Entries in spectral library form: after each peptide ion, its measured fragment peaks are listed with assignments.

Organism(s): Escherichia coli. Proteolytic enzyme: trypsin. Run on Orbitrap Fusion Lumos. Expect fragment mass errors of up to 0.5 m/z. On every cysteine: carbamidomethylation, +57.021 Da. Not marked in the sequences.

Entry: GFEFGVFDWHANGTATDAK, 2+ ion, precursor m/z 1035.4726
159.19 <0.19> (immonium W)
173.09 <0.10>
177.14 <1.00> (a2)
178.10 <0.10>
187.15 <0.14> (b2-H2O)
199.12 <0.35>
205.16 <0.87> (b2)
209.11 <0.20>
211.14 <0.11>
212.11 <0.20>
217.14 <0.16>
218.19 <0.50> (y2)
227.18 <0.12>
228.22 <0.14>
231.15 <0.29>
244.09 <0.11>
249.10 <0.20>
259.14 <0.49>
262.14 <0.11>
263.10 <0.12>
267.12 <0.12>
272.16 <0.12>
277.13 <0.29>
279.13 <0.14>
284.15 <0.11>
288.16 <0.22>
289.07 <0.12>
296.11 <0.14>
298.17 <0.11>
302.19 <0.10>
304.12 <0.10>
307.16 <0.13>
316.09 <0.22> (b3-H2O or y3-NH3)
323.11 <0.11>
324.13 <0.22>
326.10 <0.15>
333.14 <0.22> (y3)
334.12 <0.34> (b3)
356.17 <0.10>
362.20 <0.09>
380.20 <0.13>
388.26 <0.18>
391.22 <0.11>
416.25 <0.09>
425.24 <0.10>
433.22 <0.10>
434.25 <0.23> (y4)
439.12 <0.24>
463.14 <0.17> (b4-H2O)
481.27 <0.15> (b4)
506.14 <0.15>
510.32 <0.10>
535.21 <0.11>
558.25 <0.13>
566.22 <0.09>
586.14 <0.14>
626.31 <0.10>
657.20 <0.16>
742.24 <0.10>
768.24 <0.12>
777.35 <0.16> (y8)
829.19 <0.11>
848.37 <0.19> (y9)
985.36 <0.31> (y10)
Estimated confidence: 99%